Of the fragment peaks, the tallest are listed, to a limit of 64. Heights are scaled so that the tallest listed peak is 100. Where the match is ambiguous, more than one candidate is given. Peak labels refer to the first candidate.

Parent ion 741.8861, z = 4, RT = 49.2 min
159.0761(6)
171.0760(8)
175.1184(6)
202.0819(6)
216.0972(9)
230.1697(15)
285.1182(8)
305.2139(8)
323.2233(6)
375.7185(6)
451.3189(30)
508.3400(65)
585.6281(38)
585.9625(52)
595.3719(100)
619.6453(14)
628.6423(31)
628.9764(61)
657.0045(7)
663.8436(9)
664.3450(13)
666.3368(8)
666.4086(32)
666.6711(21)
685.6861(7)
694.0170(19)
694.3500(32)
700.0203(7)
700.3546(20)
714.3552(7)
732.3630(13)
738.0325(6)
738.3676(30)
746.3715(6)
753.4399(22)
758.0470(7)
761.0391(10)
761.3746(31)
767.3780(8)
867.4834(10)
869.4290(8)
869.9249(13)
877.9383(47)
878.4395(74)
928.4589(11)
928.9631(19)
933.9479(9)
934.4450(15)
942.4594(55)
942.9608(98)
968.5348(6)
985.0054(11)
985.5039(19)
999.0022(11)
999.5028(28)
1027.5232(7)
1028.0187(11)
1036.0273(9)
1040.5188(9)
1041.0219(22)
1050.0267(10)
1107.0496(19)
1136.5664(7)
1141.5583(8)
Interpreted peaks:
y1: 451.3189
y2: 508.3400
y3: 595.3719
y4: 666.4086
y5: 753.4399
y6: 867.4834
y7: 968.5348
b8++: 663.8436
b12++: 877.9383
b12+++: 585.6281
b13++: 942.4594
b13+++: 628.6423
b14++: 999.0022
b14+++: 666.3368
b15+++: 700.0203
b16+++: 738.0325
b12-NH3++: 869.4290
b13-NH3++: 933.9479
b15-H2O++: 1040.5188
b17-NH3++: 1141.5583
internal SA: 159.0761
internal NS: 202.0819
internal TN: 216.0972
tag ion: 305.2139
b12+++ M+1: 585.9625
b13+++ M+1: 628.9764
b8++ M+1: 664.3450
b12-NH3++ M+1: 869.9249
b12++ M+1: 878.4395
b13-NH3++ M+1: 934.4450
b13++ M+1: 942.9608
Proposed peptide: (tmtpro)-RHAEQERDELADEITNSASGK(tmtpro) (confidence 99%)
PTMs: a TMTpro tag on the N-terminus and a TMTpro tag on K21
Mass error: -1.4 ppm
Share of listed intensity explained: 66%
Organism: Homo sapiens
Observed mass: 2963.515 Da
Order not fixed by the main ion series: R1-D8, E9-D12

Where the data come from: This one is from Homo sapiens. Protein digestion was performed with trypsin. Instrument: Orbitrap Exploris 480; fragmentation: HCD.